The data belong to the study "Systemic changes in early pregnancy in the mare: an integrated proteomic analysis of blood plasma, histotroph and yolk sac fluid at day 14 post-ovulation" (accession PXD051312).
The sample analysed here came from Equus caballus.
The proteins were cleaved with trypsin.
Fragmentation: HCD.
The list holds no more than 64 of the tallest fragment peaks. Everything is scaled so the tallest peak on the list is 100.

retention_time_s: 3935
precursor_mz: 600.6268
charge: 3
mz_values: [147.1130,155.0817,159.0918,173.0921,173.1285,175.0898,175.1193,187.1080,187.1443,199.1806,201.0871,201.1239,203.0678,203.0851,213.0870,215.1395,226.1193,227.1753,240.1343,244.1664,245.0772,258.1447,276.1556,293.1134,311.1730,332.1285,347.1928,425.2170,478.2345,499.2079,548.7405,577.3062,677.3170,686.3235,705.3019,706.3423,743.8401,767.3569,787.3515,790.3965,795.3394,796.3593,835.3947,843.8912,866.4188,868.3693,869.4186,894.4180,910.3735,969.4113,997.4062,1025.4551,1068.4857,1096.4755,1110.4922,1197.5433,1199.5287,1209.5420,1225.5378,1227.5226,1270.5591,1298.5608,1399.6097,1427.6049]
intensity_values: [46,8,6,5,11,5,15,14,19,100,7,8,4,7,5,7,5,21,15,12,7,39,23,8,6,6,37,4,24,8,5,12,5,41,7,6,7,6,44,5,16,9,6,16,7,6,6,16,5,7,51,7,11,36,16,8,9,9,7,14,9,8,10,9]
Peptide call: ILSDMRSQYEVMAEK (99%)
PTMs: none
Chemical formula: C76H126N20O26S2
Calculated monoisotopic mass: 1798.8594 Da
Explained intensity: 54%
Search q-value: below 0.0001
Protein: Keratin, type I cytoskeletal 19 (A0A3Q2L5E0)
Residues: 248-262
Protein's organism: Equus caballus
Measured neutral mass: 1798.859 Da
Order taken from the database: M5-Q8
What each peak is: y1 at 147.1130; AE-CO internal at 173.0921; LS-CO internal at 173.1285; MA-CO internal at 175.0898; a2 at 199.1806; AE internal at 201.0871; LS internal at 201.1239; SD internal at 203.0678; MA internal at 203.0851; b2 at 227.1753; y2-H2O at 258.1447; y2 at 276.1556; YE internal at 293.1134; MAE internal at 332.1285; y3 at 347.1928; y4 at 478.2345; y5 at 577.3062; y11-H2O²⁺ at 677.3170; y11²⁺ at 686.3235; y6 at 706.3423; y12²⁺ at 743.8401; y13²⁺ at 787.3515; y14-NH3²⁺ at 835.3947; y14²⁺ at 843.8912; y7 at 869.4186